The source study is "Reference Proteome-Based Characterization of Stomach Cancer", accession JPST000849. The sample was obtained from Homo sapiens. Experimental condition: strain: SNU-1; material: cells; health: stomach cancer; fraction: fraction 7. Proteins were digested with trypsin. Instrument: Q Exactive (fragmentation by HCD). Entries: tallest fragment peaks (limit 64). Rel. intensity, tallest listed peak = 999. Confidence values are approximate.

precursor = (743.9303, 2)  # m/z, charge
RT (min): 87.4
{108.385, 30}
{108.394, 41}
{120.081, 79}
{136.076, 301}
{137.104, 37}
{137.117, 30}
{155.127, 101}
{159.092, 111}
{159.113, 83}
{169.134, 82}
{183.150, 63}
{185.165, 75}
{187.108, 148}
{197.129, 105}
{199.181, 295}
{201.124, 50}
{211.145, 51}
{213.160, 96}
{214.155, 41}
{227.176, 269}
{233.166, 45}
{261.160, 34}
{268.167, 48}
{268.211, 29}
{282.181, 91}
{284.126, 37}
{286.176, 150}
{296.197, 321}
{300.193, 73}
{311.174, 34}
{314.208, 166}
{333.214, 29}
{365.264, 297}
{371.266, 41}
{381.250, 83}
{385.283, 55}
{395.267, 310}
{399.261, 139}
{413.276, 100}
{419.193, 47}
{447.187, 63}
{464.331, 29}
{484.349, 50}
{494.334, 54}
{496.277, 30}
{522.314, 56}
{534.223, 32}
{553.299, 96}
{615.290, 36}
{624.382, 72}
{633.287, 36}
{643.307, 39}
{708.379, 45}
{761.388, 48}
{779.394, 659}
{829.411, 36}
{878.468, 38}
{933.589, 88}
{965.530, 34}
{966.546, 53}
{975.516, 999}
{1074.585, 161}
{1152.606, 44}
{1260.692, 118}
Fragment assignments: 333.21 -> y3 | 496.28 -> y4 | 553.30 -> y5 | 779.39 -> y7 | 878.47 -> y8 | 975.52 -> y9 | 1074.59 -> y10 | 1260.69 -> y12 | 227.18 -> b2 | 314.21 -> b3 | 413.28 -> b4 | 761.39 -> y7-H2O | 296.20 -> b3-H2O | 395.27 -> b4-H2O | 494.33 -> b5-H2O | 199.18 -> a2 | 385.28 -> a4 | 159.11 -> int SV-CO | 169.13 -> int VP-CO | 187.11 -> int SV | 197.13 -> int VP | 201.12 -> int LS | 268.17 -> int SVV-H2O | 282.18 -> int LSV-H2O | 284.13 -> int PEG | 286.18 -> int SVV | 300.19 -> int LSV | 399.26 -> int LSVV | 447.19 -> int PEGY | 534.22 -> int PEGYS | 633.29 -> int PEGYSV | 643.31 -> int PVPEGY | 136.08 -> imm(Y)
Call: LLSVVPVPEGYSVK 99%
Calculated mass: 1485.8443 Da | Precursor error: +1.2 ppm | Matched intensity: 73% | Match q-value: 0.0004 | From protein: Adipose-secreted signaling protein (ADISSP, Q9GZN8) | Protein's organism: Homo sapiens | Measured neutral mass: 1485.846 Da | Residues whose order the peaks leave open: P8-E9, S12-K14